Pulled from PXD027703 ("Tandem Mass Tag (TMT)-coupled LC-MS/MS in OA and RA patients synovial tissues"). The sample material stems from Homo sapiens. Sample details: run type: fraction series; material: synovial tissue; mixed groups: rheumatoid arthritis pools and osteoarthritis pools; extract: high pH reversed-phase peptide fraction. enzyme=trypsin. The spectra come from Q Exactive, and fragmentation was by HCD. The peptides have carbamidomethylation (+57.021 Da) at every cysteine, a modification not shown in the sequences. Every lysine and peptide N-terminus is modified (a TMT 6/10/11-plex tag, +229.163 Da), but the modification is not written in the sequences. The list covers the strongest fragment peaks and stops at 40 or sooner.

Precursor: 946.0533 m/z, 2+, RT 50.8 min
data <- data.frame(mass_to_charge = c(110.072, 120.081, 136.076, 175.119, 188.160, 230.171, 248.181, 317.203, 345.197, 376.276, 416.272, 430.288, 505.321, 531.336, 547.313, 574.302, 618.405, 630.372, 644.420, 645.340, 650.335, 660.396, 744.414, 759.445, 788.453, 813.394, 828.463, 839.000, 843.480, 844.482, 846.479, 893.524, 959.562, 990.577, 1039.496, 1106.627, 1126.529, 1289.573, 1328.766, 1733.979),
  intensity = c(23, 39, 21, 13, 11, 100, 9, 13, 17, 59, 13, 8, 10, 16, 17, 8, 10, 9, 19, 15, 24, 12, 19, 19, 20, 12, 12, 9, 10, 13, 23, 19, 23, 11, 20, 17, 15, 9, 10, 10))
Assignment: SVMLQIAATELEK
ID confidence: 0.99
Formula: C78[13C]8H149N17[15N]2O25S; Theoretical neutral mass: 1890.0902 Da; Error: +1.0 ppm; Explained intensity: 36%; Bonds covered: 9 of 12; Protein match: Troponin I, fast skeletal muscle (TNNI2, P48788); Residues whose order the peaks leave open: A7-E10
Annotation:
230.171 → cleaved tag
317.203 → b(1)
376.276 → y(1)
416.272 → b(2)
505.321 → y(2)
547.313 → b(3)
618.405 → y(3)
660.396 → b(4)
788.453 → b(5)
990.577 → y(7)